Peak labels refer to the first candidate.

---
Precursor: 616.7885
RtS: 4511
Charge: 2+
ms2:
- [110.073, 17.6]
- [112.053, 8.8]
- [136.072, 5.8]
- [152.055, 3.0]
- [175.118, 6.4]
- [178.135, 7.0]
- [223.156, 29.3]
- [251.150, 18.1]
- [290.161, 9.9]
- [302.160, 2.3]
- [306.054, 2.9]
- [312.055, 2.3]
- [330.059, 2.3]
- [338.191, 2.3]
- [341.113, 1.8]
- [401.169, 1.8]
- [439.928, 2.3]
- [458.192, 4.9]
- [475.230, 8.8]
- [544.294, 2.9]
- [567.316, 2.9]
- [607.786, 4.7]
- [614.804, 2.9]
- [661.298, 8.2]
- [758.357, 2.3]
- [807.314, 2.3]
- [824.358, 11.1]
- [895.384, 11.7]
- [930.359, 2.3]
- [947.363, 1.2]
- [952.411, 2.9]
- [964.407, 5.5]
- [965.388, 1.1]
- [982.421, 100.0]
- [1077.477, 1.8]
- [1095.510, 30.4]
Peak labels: [(110.073, "immonium H"), (175.118, "y1+"), (223.156, "a2+"), (251.150, "b2+"), (458.192, "y4-NH3+"), (475.230, "y4+"), (607.786, "p-H2O++"), (661.298, "y6+"), (758.357, "b7+"), (807.314, "y7-NH3+"), (824.358, "y7+"), (895.384, "y8+"), (964.407, "y9-H2O+"), (965.388, "y9-NH3+"), (982.421, "y9+"), (1077.477, "y10-H2O+"), (1095.510, "y10+")]
Top hit: HISAYGEGNER - secure
Modifications: none
Molecular formula: C51H77N17O19
Error: +3.5 ppm
Cleavage: one end was not made by the enzyme
Residues whose order the peaks leave open: G6-E7, G8-E10

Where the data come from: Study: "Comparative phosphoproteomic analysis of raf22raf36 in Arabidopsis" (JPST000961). Species: Arabidopsis thaliana. Protease: trypsin. MS used: TripleTOF 5600.